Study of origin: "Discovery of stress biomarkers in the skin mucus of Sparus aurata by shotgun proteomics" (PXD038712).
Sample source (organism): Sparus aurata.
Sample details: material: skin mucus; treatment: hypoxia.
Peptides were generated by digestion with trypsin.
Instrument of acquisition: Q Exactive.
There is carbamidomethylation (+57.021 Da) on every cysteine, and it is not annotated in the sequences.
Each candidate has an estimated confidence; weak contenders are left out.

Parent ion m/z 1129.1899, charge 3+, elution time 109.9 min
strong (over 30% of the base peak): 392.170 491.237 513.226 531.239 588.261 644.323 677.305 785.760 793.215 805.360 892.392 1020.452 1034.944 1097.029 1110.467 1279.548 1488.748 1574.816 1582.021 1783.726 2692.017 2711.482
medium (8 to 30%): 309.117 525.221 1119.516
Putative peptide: TSAAEAILGQTEFPSVSNSSECVQSQGEVCGR
Assignment confidence: highly likely
Modifications: only the fixed ones | Elemental formula: C137H221N41O55S2 | Theoretical neutral mass: 3384.5198 Da | Mass error: +8.3 ppm | Matched intensity: 57% | Bond coverage: 11 of 31 | Observed mass: 3384.548 Da
Peak identities: y_3 at 392.170; y_4 at 491.237; y_6 at 677.305; y_7 at 805.360; y_8 at 892.392; y_9 at 1020.452; y_10 at 1119.516; y_11 at 1279.548; y_16 at 1783.726; b_6 at 531.239; b_7 at 644.323; b_6-H2O at 513.226